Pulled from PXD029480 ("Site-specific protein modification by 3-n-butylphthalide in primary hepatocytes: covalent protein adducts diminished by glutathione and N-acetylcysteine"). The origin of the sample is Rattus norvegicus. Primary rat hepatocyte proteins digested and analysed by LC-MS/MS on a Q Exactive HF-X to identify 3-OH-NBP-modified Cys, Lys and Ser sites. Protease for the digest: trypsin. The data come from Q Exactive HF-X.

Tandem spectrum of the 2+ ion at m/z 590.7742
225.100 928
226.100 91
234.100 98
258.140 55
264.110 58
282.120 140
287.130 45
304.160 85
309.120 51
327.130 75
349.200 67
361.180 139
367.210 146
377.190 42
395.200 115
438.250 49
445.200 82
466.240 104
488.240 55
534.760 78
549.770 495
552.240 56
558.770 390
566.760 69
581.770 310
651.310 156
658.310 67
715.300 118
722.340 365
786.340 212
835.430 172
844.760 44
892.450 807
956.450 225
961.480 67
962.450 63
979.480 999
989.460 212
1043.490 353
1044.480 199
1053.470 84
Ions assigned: 304.160: y2 +ER, 552.240: y4 +TM[+15.9949], 715.300: y5 +Y, 786.340: y6 +A, 956.450: y8 +GL, 1043.490: y9 +S, 225.100: b2 +HS, 282.120: b3 +G, 395.200: b4 +L, 466.240: b5 +A, 287.130: y2-NH3, 651.310: y5-CH4SO, 722.340: y6-CH4SO, 835.430: y7-CH4SO, 892.450: y8-CH4SO, 979.480: y9-CH4SO, 264.110: b3-H2O, 377.190: b4-H2O, 367.210: a4, 558.770: parent-CH4SO(2+), 581.770: parent-H2O(2+)
Putative peptide: HSGLAYTM[+15.9949]ER (confident, 99%)
Modified residues: oxidation on M8
Bond coverage: 7 of 9
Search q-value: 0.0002
Precursor neutral mass: 1179.534 Da
Order taken from the database: T7-M8, E9-R10